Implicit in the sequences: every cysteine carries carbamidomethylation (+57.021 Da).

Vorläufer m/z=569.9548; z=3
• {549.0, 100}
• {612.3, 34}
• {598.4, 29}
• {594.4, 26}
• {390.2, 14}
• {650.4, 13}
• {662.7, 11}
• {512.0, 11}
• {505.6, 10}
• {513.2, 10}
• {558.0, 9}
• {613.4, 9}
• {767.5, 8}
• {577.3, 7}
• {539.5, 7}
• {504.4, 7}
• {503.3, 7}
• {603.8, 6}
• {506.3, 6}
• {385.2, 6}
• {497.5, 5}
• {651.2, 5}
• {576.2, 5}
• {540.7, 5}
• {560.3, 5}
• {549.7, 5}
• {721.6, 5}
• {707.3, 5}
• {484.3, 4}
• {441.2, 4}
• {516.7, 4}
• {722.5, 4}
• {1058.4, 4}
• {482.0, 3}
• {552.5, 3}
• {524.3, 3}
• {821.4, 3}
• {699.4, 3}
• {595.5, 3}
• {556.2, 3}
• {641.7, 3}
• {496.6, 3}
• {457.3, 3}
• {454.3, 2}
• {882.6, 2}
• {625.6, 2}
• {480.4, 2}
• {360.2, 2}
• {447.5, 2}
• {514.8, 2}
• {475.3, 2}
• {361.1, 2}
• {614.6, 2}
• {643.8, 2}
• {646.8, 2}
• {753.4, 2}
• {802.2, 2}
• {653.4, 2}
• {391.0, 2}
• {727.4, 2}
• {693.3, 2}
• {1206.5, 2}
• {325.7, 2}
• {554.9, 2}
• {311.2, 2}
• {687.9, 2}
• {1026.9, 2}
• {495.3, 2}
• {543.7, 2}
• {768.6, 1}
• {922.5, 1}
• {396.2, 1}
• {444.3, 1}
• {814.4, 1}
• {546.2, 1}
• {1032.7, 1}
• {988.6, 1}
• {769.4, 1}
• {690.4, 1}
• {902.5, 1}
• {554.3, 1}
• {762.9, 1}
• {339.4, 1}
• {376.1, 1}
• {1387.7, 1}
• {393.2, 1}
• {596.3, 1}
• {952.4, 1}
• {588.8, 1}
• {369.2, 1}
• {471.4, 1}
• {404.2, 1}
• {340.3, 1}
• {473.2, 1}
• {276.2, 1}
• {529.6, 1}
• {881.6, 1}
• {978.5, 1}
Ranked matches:
1. SSPIQVSQCAFLNTR: 0.99
Elemental formula: C72H118N22O24S
Theoretical neutral mass: 1706.8410 Da
Intensity explained: 56%
Precursor neutral mass: 1706.843 Da
Stretches of unproven order: S1-I4, C9-A10, N13-R15
Fragment ions:
| m/z | ion |
|---|---|
| 385.2 | b4 |
| 390.2 | y3 |
| 441.2 | y7++ |
| 503.3 | y4 |
| 505.6 | y8++ |
| 549.0 | y9++ |
| 594.4 | b11-H2O++ or b6-H2O |
| 598.4 | y10++ |
| 612.3 | b6 |
| 613.4 | b6 M+1 |
| 650.4 | y5 |
| 651.2 | y5 M+1 |
| 662.7 | y11++ |
| 699.4 | b7 |
| 767.5 | y13++ or b14++ |
| 1058.4 | b10 |

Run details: The sample was taken from Acanthamoeba castellanii. Sample details: strain: ATCC 30010; material: extracellular vesicles from culture supernatant; medium: PYG medium (proteose peptone yeast extract glucose); extract: exosome-like vesicle protein, trypsin digest, desalted. Protease for the digest: trypsin. Mass spectrometer: LTQ Orbitrap. Fragmentation method: CID. Fragment tolerance: 0.5 m/z.